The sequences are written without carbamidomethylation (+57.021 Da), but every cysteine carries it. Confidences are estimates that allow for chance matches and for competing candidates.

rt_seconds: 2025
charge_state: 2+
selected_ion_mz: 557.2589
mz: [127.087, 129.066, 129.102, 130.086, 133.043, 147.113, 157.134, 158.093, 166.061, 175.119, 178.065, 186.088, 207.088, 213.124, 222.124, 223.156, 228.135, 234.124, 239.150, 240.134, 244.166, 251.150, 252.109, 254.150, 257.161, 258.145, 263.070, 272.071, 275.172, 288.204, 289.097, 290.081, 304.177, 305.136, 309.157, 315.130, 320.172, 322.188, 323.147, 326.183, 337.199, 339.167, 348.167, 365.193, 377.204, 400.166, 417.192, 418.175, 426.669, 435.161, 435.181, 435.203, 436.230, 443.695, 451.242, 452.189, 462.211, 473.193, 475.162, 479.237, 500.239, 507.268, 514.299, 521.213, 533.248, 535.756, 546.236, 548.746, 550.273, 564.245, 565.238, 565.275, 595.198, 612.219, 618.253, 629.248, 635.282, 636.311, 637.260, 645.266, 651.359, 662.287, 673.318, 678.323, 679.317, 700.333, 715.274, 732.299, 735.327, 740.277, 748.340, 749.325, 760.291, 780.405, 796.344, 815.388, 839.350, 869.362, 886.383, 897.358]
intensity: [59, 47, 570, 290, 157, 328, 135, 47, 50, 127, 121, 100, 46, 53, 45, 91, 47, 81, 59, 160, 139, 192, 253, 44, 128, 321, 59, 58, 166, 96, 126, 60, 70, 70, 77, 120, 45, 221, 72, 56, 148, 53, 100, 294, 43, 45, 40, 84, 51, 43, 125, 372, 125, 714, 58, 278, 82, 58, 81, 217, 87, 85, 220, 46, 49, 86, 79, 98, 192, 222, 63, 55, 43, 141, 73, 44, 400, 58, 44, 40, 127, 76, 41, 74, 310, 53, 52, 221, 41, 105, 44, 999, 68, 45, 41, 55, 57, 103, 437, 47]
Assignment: [Carbamyl]-ALHNAECQK 0.99
Mods: carbamylation on the N-terminus; Matched intensity: 70%; Bonds covered: 8 of 8; Protein's organism: Homo sapiens; Observed mass: 1112.503 Da; Order not shown by the fragments: none
Fragment annotation:
ion	m/z
y1-H2O	129.102
y1-NH3	130.086
immonium C(cam)	133.043
y1	147.113
NA-CO internal	158.093
NA internal	186.088
LH-CO internal	223.156
b2	228.135
LH internal	251.150
HN internal	252.109
y2-H2O	257.161
y2-NH3	258.145
EC-H2O internal	272.071
y2	275.172
CQ internal	289.097
EC internal	290.081
NAE internal	315.130
HNA internal	323.147
a3	337.199
b3	365.193
y3-H2O	417.192
y3-NH3	418.175
y7-NH3^2	435.181
y3	435.203
LHNA internal	436.230
y7^2	443.695
a4	451.242
HNAE internal	452.189
b4-NH3	462.211
NAEC internal	475.162
b4	479.237
y8^2	500.239
b5-NH3	533.248
y4-H2O	546.236
precursor-NH3^2	548.746
b5	550.273
y4	564.245
y5-NH3	618.253
y5	635.282
b6-NH3	662.287
b6	679.317
y6-NH3	732.299
y6	749.325
b7	839.350
y7-NH3	869.362
y7	886.383

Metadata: This one is from Homo sapiens. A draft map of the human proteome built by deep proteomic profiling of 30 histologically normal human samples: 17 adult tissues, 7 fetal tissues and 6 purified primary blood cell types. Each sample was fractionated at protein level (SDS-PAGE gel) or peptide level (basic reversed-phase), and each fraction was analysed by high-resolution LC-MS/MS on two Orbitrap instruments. Recorded for this sample: clinical group: histologically normal; time: fetal; material: brain; extract: basic reversed-phase peptide fractionation; method: basic reversed-phase fractionation, LTQ Orbitrap Elite; fraction: 01. Digestion was done with trypsin. The method of fragmentation was HCD.